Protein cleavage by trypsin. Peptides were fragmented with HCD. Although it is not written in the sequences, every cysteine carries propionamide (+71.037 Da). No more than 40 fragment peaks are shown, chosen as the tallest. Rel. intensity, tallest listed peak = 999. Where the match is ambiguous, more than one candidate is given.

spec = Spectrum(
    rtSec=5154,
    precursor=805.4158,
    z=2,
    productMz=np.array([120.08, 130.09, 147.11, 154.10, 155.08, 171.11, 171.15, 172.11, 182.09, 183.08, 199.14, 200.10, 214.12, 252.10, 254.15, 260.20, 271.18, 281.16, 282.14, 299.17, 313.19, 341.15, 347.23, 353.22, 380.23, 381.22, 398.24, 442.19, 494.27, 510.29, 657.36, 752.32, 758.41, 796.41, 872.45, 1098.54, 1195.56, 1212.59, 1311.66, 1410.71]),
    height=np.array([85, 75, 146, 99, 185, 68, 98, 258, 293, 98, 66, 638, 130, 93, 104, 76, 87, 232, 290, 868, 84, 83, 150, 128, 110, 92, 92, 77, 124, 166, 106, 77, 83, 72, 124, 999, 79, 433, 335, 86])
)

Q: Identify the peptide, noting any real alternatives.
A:
#1 QAVVNPENTFYSIK [99%]

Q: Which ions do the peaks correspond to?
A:
| m/z | ion |
|---|---|
| 120.08 | immonium F |
| 130.09 | y1-NH3 |
| 147.11 | y1 |
| 171.11 | AV internal |
| 171.15 | VV-CO internal |
| 172.11 | a2 |
| 182.09 | b2-H2O |
| 183.08 | b2-NH3 |
| 199.14 | VV internal |
| 200.10 | b2 |
| 214.12 | VN internal |
| 260.20 | y2 |
| 271.18 | a3 |
| 281.16 | b3-H2O |
| 282.14 | b3-NH3 |
| 299.17 | b3 |
| 313.19 | VVN internal |
| 341.15 | NPE internal |
| 347.23 | y3 |
| 380.23 | b4-H2O |
| 381.22 | b4-NH3 |
| 398.24 | b4 |
| 442.19 | PENT internal |
| 494.27 | b5-H2O |
| 510.29 | y4 |
| 657.36 | y5 |
| 752.32 | PENTFY internal |
| 758.41 | y6 |
| 796.41 | precursor-H2O 2+ |
| 872.45 | y7 |
| 1098.54 | y9 |
| 1195.56 | y10-NH3 |
| 1212.59 | y10 |
| 1311.66 | y11 |
| 1410.71 | y12 |

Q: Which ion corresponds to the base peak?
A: m/z 1098.54 corresponds to y9, i.e. the last 9 residues (PENTFYSIK), charge 1+.

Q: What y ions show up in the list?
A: y1, y2, y3, y4, y5, y6, y7, y9, y10, y11 and y12.

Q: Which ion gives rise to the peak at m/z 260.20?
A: m/z 260.20 = y2; the last 2 residues (IK), charge 1+.